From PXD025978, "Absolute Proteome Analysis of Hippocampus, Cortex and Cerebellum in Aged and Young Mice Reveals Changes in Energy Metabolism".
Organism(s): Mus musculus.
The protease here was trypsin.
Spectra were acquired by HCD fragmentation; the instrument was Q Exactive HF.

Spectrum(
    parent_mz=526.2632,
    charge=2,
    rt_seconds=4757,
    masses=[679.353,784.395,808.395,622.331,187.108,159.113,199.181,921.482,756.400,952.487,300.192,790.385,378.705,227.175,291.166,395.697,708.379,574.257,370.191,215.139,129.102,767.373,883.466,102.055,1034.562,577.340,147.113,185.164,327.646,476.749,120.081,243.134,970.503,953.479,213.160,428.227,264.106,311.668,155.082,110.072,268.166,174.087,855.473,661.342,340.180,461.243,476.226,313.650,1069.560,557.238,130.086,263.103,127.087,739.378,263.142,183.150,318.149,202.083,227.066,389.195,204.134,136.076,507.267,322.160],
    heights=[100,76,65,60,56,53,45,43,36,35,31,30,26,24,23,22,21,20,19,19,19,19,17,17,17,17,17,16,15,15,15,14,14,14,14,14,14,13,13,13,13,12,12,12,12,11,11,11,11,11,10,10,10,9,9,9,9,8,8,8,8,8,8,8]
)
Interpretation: EDVMTCLIK (confidence 90%)
Modifications: none
Calculated monoisotopic mass: 1050.5090 Da
Mass error: +2.7 ppm
Explained intensity: 8%
Bond coverage: 3 of 8
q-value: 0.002
From protein: 4'-phosphopantetheine phosphatase (Pank4, Q80YV4)
Location: 145-153
Taxon: Mus musculus
Observed mass: 1050.512 Da
Stretches of unproven order: E1-V3, T5-I8
Explained peaks: 708.379 is y(6)+, 129.102 is y(1)-H2O+, 102.055 is a(1)+, 577.340 is y(5)+, 147.113 is y(1)+, 130.086 is y(1)-NH3+, 227.066 is b(2)-H2O+
Probable second peptide in the scan: NSDRTPLVSVLLEGPPHSGK, charge 4, m/z 526.54; its peaks: 202.083 is b(2)+, 204.134 is y(2)+, 291.166 is y(3)+, 428.227 is y(4)+, 574.257 is b(5)+, 622.331 is y(6)+, 679.353 is y(7)+, 784.395 is b(7)+, 808.395 is y(8)+, 883.466 is b(8)+, 921.482 is y(9)+, 1034.562 is y(10)+, 1069.560 is b(10)+